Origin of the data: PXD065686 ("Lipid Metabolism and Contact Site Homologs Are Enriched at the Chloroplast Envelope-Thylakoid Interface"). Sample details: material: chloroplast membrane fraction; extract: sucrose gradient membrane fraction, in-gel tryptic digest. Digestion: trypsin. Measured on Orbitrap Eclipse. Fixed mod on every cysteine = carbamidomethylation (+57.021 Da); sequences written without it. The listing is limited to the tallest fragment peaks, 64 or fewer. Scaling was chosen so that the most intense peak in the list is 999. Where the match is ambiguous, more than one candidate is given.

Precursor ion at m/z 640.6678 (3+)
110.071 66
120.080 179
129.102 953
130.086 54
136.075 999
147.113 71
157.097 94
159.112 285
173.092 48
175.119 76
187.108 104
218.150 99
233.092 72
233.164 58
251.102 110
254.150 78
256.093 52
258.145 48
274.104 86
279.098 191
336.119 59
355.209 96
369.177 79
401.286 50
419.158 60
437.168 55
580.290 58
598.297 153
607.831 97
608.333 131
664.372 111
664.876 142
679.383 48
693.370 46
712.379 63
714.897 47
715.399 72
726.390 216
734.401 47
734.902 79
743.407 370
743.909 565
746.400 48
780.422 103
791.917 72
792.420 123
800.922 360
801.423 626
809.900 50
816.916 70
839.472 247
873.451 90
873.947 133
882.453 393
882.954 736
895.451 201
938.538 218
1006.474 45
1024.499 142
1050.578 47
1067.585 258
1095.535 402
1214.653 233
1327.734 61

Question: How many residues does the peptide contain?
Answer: It contains 17 residues.

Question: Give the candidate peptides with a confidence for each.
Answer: GVYDGTLFEVLKNEHAK
Estimated confidence: 0.99
Close rivals: -

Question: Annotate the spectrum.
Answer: {"y1+": 147.113, "y2+": 218.150, "y3+": 355.209, "y5+": 598.297, "y6+": 726.390, "y7+": 839.472, "y8+": 938.538, "y9+": 1067.585, "y10+": 1214.653, "y10++": 607.831, "y11+": 1327.734, "y11++": 664.372, "y12++": 714.897, "y13++": 743.407, "y14++": 800.922, "y15++": 882.453, "b2+": 157.097, "y1-NH3+": 130.086, "y5-H2O+": 580.290, "y13-H2O++": 734.401, "y14-H2O++": 791.917, "y15-H2O++": 873.451, "y15-NH3++": 873.947, "a2+": 129.102, "YD-CO internal": 251.102, "DGT-H2O internal": 256.093, "DGT internal": 274.104, "YD internal": 279.098, "YDG internal": 336.119, "YDGT internal": 437.168, "imm H": 110.071, "imm F": 120.080, "imm Y": 136.075, "y10++ 13C": 608.333, "y11++ 13C": 664.876, "y12++ 13C": 715.399, "y13-H2O++ 13C": 734.902, "y13++ 13C": 743.909, "y14-H2O++ 13C": 792.420, "y14++ 13C": 801.423, "y15++ 13C": 882.954}

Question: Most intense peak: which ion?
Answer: The ion observed at m/z 136.075 is imm Y. It represents the immonium ion of tyrosine.

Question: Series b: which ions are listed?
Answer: b2.

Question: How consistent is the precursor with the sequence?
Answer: m/z calculated: 640.6669. Resulting error: +1.4 ppm.